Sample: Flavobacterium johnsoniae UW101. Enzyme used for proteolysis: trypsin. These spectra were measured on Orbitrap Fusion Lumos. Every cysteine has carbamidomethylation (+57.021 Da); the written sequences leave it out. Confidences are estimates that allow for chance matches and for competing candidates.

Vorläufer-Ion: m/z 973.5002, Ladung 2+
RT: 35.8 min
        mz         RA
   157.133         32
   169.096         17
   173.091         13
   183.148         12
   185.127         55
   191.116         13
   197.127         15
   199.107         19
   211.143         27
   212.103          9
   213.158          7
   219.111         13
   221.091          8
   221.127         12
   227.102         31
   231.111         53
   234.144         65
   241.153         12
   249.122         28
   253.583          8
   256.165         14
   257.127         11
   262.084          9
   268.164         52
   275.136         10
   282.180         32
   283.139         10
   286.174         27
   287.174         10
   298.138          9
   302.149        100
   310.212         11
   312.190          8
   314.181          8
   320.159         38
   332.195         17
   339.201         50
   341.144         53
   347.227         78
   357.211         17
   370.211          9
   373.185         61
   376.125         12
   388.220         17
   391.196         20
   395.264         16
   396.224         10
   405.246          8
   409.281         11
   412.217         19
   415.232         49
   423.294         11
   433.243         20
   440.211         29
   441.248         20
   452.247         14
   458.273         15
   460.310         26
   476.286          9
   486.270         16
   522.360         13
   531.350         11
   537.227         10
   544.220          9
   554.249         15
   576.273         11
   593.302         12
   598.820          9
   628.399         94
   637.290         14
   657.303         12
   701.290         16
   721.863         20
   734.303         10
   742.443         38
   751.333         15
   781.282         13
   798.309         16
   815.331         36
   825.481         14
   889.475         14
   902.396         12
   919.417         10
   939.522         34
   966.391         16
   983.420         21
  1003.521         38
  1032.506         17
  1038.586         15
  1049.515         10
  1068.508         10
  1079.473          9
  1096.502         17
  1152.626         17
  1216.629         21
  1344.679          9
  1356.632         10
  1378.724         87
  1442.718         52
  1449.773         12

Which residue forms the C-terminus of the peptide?
Lysine (K).

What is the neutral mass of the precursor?
1944.986 Da, the result of (m/z minus 1.00728) times 2.

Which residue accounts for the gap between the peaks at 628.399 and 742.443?
Observed 114.044, residue mass 114.043, matched to asparagine (N).

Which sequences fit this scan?
LAFTAPENVNM(+15.99)NPAILSK
Estimated confidence: very high

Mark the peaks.
- 302.149: int(AFT-H2O)
- 628.399: y6
- 1378.724: y13-CH4SO
- 347.227: y3
- 234.144: y2
- 185.127: b2
- 341.144: int(PEN)
- 1442.718: y13
- 415.232: b4-H2O
- 1003.521: y9
- 742.443: y7
- 320.159: int(AFT)
- 939.522: y9-CH4SO
- 282.180: int(PAI)
- 157.133: a2
- 440.211: int(PENV)
- 460.310: y4
- 1216.629: y11
- 721.863: y13 2+
- 433.243: b4
- 391.196: int(AFTA)
- 332.195: b3
- 1152.626: y11-CH4SO
- 486.270: b5-H2O
- 701.290: int(PENVNM(+15.99))
- 395.264: int(PAIL)
- 1038.586: y10-CH4SO
- 889.475: y8
- 825.481: y8-CH4SO
- 376.125: int(NM(+15.99)N)
- 531.350: y5
- 283.139: int(NPA)
- 396.224: int(NPAI)
- 298.138: int(APE)
- 314.181: b3-H2O
- 405.246: a4

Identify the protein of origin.
beta-N-acetylhexosaminidase (Fjoh_4819, A5FAE4), residues 597 to 614.

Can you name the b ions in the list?
b2, b3 and b4.

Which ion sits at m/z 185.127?
m/z: 185.127 | Ion: b2 | Description: the first 2 residues (LA), charge 1+

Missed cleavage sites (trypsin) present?
None present.